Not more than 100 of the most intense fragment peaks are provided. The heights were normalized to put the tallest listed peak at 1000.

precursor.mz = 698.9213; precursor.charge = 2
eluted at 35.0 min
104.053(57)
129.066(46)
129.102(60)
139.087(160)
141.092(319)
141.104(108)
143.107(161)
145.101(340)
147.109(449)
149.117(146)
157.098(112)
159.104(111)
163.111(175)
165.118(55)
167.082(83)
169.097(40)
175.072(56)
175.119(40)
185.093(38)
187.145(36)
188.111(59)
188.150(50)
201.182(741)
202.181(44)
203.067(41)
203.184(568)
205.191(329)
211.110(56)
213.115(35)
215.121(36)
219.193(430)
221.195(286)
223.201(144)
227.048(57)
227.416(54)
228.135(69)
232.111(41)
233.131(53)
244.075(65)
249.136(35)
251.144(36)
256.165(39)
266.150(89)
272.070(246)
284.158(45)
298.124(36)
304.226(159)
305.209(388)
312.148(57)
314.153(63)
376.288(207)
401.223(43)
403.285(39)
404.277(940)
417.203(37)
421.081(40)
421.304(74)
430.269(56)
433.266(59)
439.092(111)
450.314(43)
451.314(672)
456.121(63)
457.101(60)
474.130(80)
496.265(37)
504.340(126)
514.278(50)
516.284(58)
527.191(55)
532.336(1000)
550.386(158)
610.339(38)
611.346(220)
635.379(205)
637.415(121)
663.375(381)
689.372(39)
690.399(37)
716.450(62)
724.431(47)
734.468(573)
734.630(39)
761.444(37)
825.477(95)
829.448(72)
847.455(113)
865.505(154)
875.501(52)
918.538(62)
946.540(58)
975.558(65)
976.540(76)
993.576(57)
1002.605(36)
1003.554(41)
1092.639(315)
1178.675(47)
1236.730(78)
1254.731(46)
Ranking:
- [iTRAQ8plex]-VQMPSVK[iTRAQ8plex] (almost certain, 99%)
PTMs: an iTRAQ 8-plex tag on the N-terminus and an iTRAQ 8-plex tag on K7
Elemental formula: C48[13C]14H109N15[15N]2O16S
Monoisotopic mass: 1395.8369 Da
Mass error: -6.4 ppm
Explained intensity: 41%
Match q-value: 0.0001
From protein: AHNAK nucleoprotein 2 (AHNAK2, A0A452EAM6)
Order not fixed by the main ion series: none
Fragment ions: 104.053 immonium M | 266.150 PSV-H2O internal | 284.158 PSV internal | 305.209 cleaved tag | 376.288 a1 | 404.277 b1 | 451.314 y1 | 504.340 a2 | 532.336 b2 | 550.386 y2 | 635.379 a3 | 637.415 y3 | 663.375 b3 | 690.399 precursor-NH3^2 | 716.450 y4-H2O | 734.468 y4 | 829.448 b5-H2O | 847.455 b5 | 865.505 y5 | 918.538 a6 | 946.540 b6 | 975.558 y6-H2O | 976.540 y6-NH3 | 993.576 y6

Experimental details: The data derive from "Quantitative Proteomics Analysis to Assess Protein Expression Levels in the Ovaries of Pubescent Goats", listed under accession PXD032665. The sample material stems from Capra hircus. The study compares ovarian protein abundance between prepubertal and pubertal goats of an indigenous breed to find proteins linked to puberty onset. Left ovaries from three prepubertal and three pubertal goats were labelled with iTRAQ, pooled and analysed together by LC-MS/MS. Recorded for this sample: strain: Anhui white goat; material: ovary; itraq mix: prepubertal and pubertal ovaries. The proteins had been digested by trypsin. The mass spectrometer used for acquisition was Q Exactive HF.